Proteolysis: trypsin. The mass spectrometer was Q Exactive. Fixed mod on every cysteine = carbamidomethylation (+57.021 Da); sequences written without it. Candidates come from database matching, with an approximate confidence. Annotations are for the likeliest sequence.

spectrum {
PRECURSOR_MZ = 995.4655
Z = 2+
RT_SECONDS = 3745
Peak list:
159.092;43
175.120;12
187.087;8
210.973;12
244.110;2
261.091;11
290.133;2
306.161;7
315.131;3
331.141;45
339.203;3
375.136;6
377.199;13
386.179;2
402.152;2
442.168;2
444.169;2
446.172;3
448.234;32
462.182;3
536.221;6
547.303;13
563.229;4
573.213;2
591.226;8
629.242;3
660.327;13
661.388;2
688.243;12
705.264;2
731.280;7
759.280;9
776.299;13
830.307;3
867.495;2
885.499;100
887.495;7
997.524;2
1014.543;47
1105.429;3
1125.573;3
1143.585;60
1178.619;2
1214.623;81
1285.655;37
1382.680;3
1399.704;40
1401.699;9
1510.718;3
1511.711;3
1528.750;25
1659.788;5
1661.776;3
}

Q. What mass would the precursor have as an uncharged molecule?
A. Computed: 1988.916 Da. Method: (m/z − 1.00728) × 2.

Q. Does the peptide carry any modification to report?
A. Negative.

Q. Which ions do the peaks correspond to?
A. 175.120 y1 | 306.161 y2 | 377.199 y3 | 448.234 y4 | 547.303 y5 | 885.499 y8 | 1014.543 y9 | 1143.585 y10 | 1214.623 y11 | 1285.655 y12 | 1399.704 y13 | 1528.750 y14 | 1659.788 y15 | 331.141 b3 | 462.182 b4 | 591.226 b5 | 705.264 b6 | 776.299 b7 | 1105.429 b10 | 997.524 y9-NH3 | 1125.573 y10-H2O | 1382.680 y13-NH3 | 1511.711 y14-NH3 | 444.169 b4-H2O | 573.213 b5-H2O | 688.243 b6-NH3 | 759.280 b7-NH3 | 563.229 a5 | 244.110 internal-GW | 261.091 internal-ME | 315.131 internal-ENA | 339.203 internal-PQL | 375.136 internal-MEN | 446.172 internal-MENA | 159.092 immonium W

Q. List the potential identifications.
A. SGWMENAAEEPQLVAAMR, probability 99%

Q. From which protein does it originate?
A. Uncharacterized protein (BruAb1_0078, Q57FT8), residues 113 to 130.

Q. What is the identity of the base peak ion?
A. The signal at m/z 885.499 is annotated y8: the last 8 residues (PQLVAAMR), charge 1+.

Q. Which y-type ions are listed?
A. y1, y2, y3, y4, y5, y8, y9, y10, y11, y12, y13, y14 and y15.